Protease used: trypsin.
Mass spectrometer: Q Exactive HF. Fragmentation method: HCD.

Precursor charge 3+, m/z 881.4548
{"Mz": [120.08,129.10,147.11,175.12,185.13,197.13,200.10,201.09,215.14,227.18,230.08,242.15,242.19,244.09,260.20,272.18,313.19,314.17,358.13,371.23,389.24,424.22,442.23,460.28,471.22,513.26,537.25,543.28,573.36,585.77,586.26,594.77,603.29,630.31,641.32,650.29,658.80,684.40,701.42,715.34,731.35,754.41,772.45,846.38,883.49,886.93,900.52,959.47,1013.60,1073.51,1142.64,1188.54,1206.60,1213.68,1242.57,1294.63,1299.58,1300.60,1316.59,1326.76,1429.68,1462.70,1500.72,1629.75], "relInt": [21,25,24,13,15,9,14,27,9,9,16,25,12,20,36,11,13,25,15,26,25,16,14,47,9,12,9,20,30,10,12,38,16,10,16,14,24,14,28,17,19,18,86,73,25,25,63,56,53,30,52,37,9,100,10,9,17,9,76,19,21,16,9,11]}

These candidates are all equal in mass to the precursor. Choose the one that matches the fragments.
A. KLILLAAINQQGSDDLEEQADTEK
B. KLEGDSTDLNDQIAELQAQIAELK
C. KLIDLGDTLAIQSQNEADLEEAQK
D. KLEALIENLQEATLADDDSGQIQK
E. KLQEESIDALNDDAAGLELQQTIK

B.

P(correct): 99%
Fragment assignments: 1213.68 = y11, 772.45 = y7, 1316.59 = b12, 846.38 = b8, 900.52 = y8, 959.47 = b9, 1013.60 = y9, 1142.64 = y10, 460.28 = y4, 594.77 = b11²⁺, 1188.54 = b11, 260.20 = y2, 1073.51 = b10, 573.36 = y5, 701.42 = y6, 201.09 = AE internal, 371.23 = b3, 883.49 = y8-NH3, 242.15 = QI internal, 129.10 = y1-H2O, 389.24 = y3, 314.17 = IAE internal, 147.11 = y1, 658.80 = b12²⁺, 1429.68 = b13, 244.09 = DQ internal, 543.28 = b5, 1326.76 = y12, 731.35 = b7, 1299.58 = b12-NH3, 715.34 = b13²⁺, 230.08 = ND internal, 185.13 = IA internal, 358.13 = NDQ internal, 684.40 = y6-NH3, 200.10 = QA internal, 442.23 = QIAE internal, 650.29 = b12-NH3²⁺, 313.19 = QIA internal, 586.26 = b11-NH3²⁺, 242.19 = b2, 1629.75 = b15, 630.31 = b6, 585.77 = b11-H2O²⁺, 1500.72 = b14, 471.22 = LNDQ internal, 537.25 = b10²⁺